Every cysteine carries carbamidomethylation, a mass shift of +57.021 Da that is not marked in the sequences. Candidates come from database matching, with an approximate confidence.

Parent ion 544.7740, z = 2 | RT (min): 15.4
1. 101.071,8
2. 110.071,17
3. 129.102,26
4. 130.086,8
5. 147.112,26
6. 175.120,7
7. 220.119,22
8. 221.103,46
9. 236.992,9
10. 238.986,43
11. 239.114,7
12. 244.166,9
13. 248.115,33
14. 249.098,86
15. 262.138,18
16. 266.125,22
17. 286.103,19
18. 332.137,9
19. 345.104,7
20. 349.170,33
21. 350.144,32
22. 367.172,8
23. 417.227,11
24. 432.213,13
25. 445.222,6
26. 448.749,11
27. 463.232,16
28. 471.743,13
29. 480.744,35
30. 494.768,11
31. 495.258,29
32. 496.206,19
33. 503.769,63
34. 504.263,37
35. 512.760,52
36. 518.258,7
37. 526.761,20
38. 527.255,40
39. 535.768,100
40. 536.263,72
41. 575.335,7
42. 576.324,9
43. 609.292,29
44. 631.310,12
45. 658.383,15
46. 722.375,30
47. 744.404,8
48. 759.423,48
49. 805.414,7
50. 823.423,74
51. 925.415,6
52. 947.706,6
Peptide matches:
* QHTILM[Oxidation]SDK - 99%
Chemical formula: C45H77N13O16S
Cleavages seen: 8 of 8
Protein: Microtubule-actin cross-linking factor 1, isoforms 1/2/3/4/5 (MACF1, Q9UPN3)
Location: 332-340
Protein's organism: Homo sapiens
Observed mass: 1087.533 Da
Order not fixed by the main ion series: none
What each peak is: 147.112 = y1 | 262.138 = y2 | 349.170 = y3 | 496.206 = y4 | 609.292 = y5 | 722.375 = y6 | 823.423 = y7 | 480.744 = y8^2 | 266.125 = b2 | 367.172 = b3 | 129.102 = y1-H2O | 130.086 = y1-NH3 | 759.423 = y7-CH4SO | 805.414 = y7-H2O | 471.743 = y8-H2O^2 | 248.115 = b2-H2O | 249.098 = b2-NH3 | 350.144 = b3-NH3 | 463.232 = b4-NH3 | 575.335 = b5-H2O | 925.415 = b8-NH3 | 101.071 = a1 | 535.768 = prec-H2O^2 | 536.263 = prec-NH3^2 | 221.103 = HT-H2O internal | 239.114 = HT internal | 110.071 = immonium H

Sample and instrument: The sample comes from Homo sapiens. Cleavage enzyme: trypsin. Note that fragmentation was by HCD.